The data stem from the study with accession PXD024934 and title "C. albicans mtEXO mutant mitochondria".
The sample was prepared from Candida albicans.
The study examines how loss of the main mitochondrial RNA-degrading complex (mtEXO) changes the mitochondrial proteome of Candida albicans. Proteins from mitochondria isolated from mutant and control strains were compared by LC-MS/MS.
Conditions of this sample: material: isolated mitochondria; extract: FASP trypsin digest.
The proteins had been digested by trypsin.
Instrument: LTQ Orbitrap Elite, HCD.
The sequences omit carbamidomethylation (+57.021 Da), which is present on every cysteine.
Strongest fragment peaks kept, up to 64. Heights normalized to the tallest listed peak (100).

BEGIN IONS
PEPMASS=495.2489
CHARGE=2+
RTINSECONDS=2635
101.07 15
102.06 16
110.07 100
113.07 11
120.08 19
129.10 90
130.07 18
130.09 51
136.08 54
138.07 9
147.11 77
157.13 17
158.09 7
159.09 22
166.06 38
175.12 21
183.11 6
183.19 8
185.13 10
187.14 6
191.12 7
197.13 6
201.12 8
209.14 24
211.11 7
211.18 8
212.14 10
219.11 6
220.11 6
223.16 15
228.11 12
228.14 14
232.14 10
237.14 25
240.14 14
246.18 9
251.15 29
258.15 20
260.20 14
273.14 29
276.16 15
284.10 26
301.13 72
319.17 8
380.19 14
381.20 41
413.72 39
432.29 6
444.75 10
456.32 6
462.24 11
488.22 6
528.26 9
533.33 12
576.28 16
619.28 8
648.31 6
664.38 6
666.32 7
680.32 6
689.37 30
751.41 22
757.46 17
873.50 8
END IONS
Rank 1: YHINWEK
Estimated confidence: 0.99
Modifications: none
Mass error: +6.6 ppm
Cleavages seen: 6 of 6
Measured neutral mass: 988.483 Da
Residues whose order the peaks leave open: none
Identified fragments:
110.07,imm(H)
129.10,y1-H2O
147.11,y1
301.13,b2
136.08,imm(Y)
130.09,y1-NH3
413.72,y6++
689.37,y5
273.14,a2
251.15,int HI
159.09,imm(W)
258.15,y2-H2O
576.28,y4
102.06,imm(E)
223.16,int HI-CO
276.16,y2
228.14,int IN
462.24,y3
528.26,b4